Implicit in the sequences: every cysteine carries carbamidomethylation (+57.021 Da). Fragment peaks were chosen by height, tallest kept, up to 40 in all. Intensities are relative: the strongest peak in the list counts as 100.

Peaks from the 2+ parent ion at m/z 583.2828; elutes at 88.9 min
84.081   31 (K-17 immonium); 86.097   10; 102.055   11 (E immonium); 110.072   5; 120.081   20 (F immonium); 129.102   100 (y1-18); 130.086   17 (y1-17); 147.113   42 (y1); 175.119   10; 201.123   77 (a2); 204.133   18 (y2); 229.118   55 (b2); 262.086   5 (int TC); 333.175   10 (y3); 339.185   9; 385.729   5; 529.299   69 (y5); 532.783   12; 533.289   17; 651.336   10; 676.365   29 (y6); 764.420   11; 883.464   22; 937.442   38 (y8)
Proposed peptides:
1) VETCFPVEGK, 99%
Cleavages seen: 6 of 9 | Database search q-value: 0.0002 | From protein: Polyphosphate kinase (ppk, Q88CG4) | Residues: 659-668 | Species: Pseudomonas putida | Precursor neutral mass: 1164.551 Da

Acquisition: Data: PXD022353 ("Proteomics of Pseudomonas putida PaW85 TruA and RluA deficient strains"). The sample is from Pseudomonas putida KT2440. Experimental condition: strain: PaW85 (KT2440 isogenic); material: whole cells; genotype: truA deletion; medium: M9 glucose + casamino acids; time: mid-log phase. Enzymatic digestion was performed using trypsin. Which instrument? LTQ Orbitrap XL.